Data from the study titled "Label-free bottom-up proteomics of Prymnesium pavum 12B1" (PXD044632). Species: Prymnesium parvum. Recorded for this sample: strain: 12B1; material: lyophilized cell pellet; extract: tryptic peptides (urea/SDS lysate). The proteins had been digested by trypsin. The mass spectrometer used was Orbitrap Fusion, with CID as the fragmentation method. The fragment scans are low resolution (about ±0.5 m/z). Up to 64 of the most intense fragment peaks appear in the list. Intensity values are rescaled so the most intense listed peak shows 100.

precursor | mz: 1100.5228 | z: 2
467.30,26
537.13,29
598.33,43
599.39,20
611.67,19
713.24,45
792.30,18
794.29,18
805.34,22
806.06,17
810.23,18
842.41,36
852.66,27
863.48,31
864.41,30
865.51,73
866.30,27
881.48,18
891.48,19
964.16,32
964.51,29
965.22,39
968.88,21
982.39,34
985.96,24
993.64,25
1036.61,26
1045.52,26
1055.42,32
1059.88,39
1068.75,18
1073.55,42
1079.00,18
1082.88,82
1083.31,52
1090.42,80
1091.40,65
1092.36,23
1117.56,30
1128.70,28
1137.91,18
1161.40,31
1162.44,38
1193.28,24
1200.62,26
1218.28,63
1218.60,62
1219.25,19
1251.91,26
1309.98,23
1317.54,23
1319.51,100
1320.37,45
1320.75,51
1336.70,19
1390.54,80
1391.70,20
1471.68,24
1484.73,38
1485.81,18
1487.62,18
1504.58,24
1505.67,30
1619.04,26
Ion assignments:
mz,ion
1117.56,y10
1317.54,y12
964.51,y18²⁺
1083.31,b11
865.51,b9-H2O
1484.73,b15-H2O
1485.81,b15-H2O isotope
Suggested sequence: TGNPLVDSVAEHQPGSTEAYK, probability 0.90
Molecular formula: C94H146N26O35; Calculated monoisotopic mass: 2199.0444 Da; Error: -6.1 ppm; Share of listed intensity explained: 12%; Cleavages seen: 3 of 20; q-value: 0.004; Species: Prymnesium parvum; Order not fixed by the main ion series: T1-N3, P4-V9, A10-E11, H12-K21